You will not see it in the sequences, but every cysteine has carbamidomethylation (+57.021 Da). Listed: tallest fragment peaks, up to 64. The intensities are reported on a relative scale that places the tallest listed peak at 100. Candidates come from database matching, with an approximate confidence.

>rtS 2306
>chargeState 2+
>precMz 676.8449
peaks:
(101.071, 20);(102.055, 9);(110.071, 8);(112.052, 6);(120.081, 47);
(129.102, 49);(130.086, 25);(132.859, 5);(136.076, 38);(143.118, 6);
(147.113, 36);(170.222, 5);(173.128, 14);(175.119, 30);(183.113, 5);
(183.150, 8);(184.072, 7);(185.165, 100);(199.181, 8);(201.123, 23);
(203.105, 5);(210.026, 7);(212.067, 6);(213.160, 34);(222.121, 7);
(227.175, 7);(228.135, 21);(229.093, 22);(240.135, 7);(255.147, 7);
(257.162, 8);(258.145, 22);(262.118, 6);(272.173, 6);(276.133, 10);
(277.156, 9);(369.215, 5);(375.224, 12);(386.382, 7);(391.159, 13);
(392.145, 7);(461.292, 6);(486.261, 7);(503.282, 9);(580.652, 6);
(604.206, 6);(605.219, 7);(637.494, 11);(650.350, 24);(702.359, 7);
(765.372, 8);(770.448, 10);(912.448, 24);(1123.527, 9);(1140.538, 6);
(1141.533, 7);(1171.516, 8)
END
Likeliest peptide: VLNNFDFQVQ(+0.98)K
Probability correct: 85%
Lower-ranked matches: VLNNFDFQ(+0.98)VQK, 10%
PTMs: deamidation on Q10 | Chemical formula: C62H93N15O19 | Calculated monoisotopic mass: 1351.6772 Da | Matched intensity: 60% | Protein: Cilia- and flagella-associated protein 57 (CFAP57, Q96MR6) | Order taken from the database: V1-L2, V9-Q10
Labelled peaks for the first candidate: 147.11: y1, 375.22: y3, 503.28: y4, 650.35: y5, 765.37: y6, 912.45: y7, 1140.54: y9, 213.16: b2, 129.10: y1-H2O, 130.09: y1-NH3, 258.15: y2-H2O, 486.26: y4-NH3, 185.17: a2, 228.14: internal LN, 229.09: internal NN, 262.12: internal NF, 276.13: internal FQ, 391.16: internal DFQ, 101.07: imm(Q), 120.08: imm(F), 1141.53: y9+i

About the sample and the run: Species: Homo sapiens. Recorded for this sample: material: ejaculated spermatozoa. Proteins were subjected to digestion with trypsin. Fragment ions were generated by HCD.